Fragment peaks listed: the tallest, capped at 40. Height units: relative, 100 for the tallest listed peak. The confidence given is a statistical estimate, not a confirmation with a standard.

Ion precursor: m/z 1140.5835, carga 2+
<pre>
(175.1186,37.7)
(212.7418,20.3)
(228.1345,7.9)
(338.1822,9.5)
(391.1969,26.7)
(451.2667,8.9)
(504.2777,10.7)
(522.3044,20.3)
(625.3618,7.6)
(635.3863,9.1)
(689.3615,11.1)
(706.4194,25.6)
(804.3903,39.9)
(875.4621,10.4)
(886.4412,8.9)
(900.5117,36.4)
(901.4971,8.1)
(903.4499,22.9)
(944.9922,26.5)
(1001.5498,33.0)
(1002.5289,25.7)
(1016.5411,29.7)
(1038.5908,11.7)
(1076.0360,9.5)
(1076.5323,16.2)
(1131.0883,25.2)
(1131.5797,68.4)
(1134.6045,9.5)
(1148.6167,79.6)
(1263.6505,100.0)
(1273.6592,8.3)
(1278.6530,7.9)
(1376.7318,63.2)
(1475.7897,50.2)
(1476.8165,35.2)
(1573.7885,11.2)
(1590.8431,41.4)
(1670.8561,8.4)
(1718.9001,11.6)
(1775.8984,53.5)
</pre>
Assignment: KFDLGQDVIDFTGHALALYR with an M+1 precursor
Certainty: 90%
Matched intensity: 89%
Bond coverage: 18 of 19
Ions assigned: y1 175.1186, y2 338.1822, b3 391.1969, y3 451.2667, b4 504.2777, y4 522.3044, y5 635.3863, b6 689.3615, y6 706.4194, b7 804.3903, a8 875.4621, b8-NH3 886.4412, y8 900.5117, b8 903.4499, y17++ 944.9922, y9 1001.5498, y18++ 1002.5289, b9 1016.5411, y19++ 1076.0360, y19++ isotope 1076.5323, parent-H2O++ 1131.0883, b10 1131.5797, y10 1148.6167, y11 1263.6505, b11 1278.6530, y12 1376.7318, y13 1475.7897, b14 1573.7885, y14 1590.8431, y15 1718.9001, y16 1775.8984

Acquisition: Taxonomy: Homo sapiens. Experimental condition: material: lung tissue; clinical group: lung adenocarcinoma tumor; method: nanoLC-MS/MS, Q Exactive Plus, data-dependent, label-free. The enzyme used for digestion was trypsin. Precursors were fragmented using HCD.